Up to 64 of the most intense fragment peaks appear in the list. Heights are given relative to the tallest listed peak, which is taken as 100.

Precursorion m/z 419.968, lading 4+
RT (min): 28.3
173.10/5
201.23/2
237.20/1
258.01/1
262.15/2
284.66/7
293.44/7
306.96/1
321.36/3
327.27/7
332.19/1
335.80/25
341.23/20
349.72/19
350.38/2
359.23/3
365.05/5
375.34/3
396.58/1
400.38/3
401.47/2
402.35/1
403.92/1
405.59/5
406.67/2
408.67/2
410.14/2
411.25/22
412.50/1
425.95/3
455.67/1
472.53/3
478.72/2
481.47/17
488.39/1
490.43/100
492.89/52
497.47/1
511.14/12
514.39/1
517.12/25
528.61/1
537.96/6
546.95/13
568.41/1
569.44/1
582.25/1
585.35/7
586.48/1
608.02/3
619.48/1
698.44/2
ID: GADRNALETYASRPR
Conf.: 0.99
Next best: none found
Modifications: none
Intensity explained: 55%
Bonds covered: 6 of 14
Precursor neutral mass: 1675.843 Da
Residues the ladder does not order: G1-A2, D3-R4, N5-A6, Y10-R15
Assignments:
- y6^2, 375.34
- y7^2 +T, 425.95
- y8^2 +E, 490.43
- y9^2 +L, 546.95
- y13^3, 517.12
- b4, 400.38
- b6 +NA, 585.35
- b7^2 +L, 349.72
- y3-NH3, 411.25
- y8-H2O^2, 481.47
- y13-H2O^3, 511.14
- b6+i, 586.48

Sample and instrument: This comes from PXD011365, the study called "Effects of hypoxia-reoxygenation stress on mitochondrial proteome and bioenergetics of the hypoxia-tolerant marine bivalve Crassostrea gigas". The origin of the sample is Magallana gigas. Sample details: material: gill mitochondria. Digested with trypsin. The technique used to fragment the peptides was CID. Fragments were measured at unit resolution, so match them within 0.5 m/z.